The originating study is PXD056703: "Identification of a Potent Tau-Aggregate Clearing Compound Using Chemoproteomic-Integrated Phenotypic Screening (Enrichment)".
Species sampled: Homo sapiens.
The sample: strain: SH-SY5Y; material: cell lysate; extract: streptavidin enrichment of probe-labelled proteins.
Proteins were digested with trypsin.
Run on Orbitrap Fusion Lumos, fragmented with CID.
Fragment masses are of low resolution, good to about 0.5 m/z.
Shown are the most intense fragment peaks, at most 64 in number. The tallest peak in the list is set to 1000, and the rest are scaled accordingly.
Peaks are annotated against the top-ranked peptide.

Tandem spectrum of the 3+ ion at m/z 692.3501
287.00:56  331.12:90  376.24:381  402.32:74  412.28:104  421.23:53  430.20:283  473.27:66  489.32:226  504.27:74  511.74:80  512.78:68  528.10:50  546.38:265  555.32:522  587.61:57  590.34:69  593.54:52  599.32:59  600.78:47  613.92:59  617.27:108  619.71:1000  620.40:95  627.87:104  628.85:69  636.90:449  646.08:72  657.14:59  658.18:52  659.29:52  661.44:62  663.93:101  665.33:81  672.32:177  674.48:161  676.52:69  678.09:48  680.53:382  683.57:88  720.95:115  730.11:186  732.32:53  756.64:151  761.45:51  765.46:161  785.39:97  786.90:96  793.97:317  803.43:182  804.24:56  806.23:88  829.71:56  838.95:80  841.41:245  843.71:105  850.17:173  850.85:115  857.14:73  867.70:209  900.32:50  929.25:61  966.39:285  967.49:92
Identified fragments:
y1	376.24
b8^2	402.32
y2	489.32
y7^2	511.74
b5 or y8-H2O^2	546.38
y8^2	555.32
y3	590.34
b6-H2O	599.32
b6	617.27
y9-H2O^2	627.87
y9^2	636.90
y10^2	672.32
y11-H2O^2	720.95
y11^2	730.11
b7	732.32
y5	761.45
y12^2	765.46
b15^2	793.97
b8	803.43
b8 13C	804.24
y13^2	838.95
b16-H2O^2	841.41
b16^2	850.85
b9	966.39
b9 13C	967.49
Top candidate: ISPTFADAYSNM(ox)GNTLK(tmt) [99%]
Modifications: oxidation on M12 and a TMT 6/10/11-plex tag on K17 | Molecular formula: C88[13C]4H144N21[15N]O30S | Intensity explained: 49% | Measured neutral mass: 2074.028 Da